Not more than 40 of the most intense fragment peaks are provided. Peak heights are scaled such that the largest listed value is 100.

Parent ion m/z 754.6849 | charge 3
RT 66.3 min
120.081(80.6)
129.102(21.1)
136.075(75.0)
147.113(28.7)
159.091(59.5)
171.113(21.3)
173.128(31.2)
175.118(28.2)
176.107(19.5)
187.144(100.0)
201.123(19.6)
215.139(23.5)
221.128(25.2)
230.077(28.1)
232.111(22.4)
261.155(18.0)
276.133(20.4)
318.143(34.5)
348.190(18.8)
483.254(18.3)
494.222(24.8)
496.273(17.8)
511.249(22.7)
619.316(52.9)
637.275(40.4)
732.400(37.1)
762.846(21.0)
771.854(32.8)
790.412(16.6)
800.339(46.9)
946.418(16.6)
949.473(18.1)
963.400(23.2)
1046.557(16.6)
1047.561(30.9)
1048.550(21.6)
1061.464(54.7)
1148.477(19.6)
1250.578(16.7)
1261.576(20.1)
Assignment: TIWSMTPPTVNAYYSSSDNK
Confidence: 90%
Modifications: none; Elemental formula: C100H148N24O34S; Calculated mass: 2261.0310 Da; Cleavages seen: 9 of 19; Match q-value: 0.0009; Source protein: Endothelin-converting enzyme homolog isoform X1 (LOC116305239, A0A6P8IYD3); Precursor neutral mass: 2261.033 Da
Peak identities: 129.102 y1-H2O | 136.075 imm. Y | 147.113 y1 | 159.091 imm. W | 173.128 TV-CO internal | 187.144 a2 | 201.123 TV internal | 215.139 b2 | 230.077 DN internal | 232.111 y4^2 | 261.155 y2 | 483.254 PTVNA internal | 637.275 y6 | 762.846 y14-H2O^2 | 771.854 y14^2 | 800.339 y7 | 963.400 y8 | 1148.477 y10

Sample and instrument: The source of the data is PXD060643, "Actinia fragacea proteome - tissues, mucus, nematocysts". The origin of the sample is Actinia fragacea. Sample conditions: material: nematocysts; extract: SDT buffer protein extract, trypsin digest. Peptides were produced with trypsin as the protease. The experiment used Q Exactive HF as its mass spectrometer.